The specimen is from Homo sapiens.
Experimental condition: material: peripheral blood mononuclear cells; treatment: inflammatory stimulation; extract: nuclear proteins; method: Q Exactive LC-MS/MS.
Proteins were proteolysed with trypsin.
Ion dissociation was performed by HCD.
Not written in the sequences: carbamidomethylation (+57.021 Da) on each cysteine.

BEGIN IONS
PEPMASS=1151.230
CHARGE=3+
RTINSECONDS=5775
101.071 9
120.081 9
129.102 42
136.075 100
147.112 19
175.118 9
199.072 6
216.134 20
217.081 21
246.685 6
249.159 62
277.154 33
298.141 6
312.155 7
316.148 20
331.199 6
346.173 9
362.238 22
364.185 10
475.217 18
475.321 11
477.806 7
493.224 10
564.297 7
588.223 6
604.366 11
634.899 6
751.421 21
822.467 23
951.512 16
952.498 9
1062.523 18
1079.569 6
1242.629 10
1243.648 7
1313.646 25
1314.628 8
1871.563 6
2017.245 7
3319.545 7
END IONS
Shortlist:
#1 YLSEVASGDNKQTTVSNSQQAYQEAFEISKK at M+1, probability 85%
#2 other, probability 15%
Modified residues: none | Explained intensity: 79% | Bonds covered: 11 of 30 | Protein: 14-3-3 protein beta/alpha (YWHAB, P31946)
Fragment matches: 101.071: imm. Q; 120.081: imm. F; 129.102: y1-H2O; 136.075: imm. Y; 147.112: y1; 199.072: SE-H2O internal; 216.134: SK internal; 217.081: SE internal; 249.159: a2; 277.154: b2; 298.141: SEV-H2O internal; 316.148: SEV internal; 346.173: b3-H2O; 362.238: y3; 364.185: b3; 475.217: b4-H2O; 475.321: y4; 493.224: b4; 604.366: y5; 822.467: y7; 951.512: y8; 1079.569: y9; 1242.629: y10; 1313.646: y23-H2O++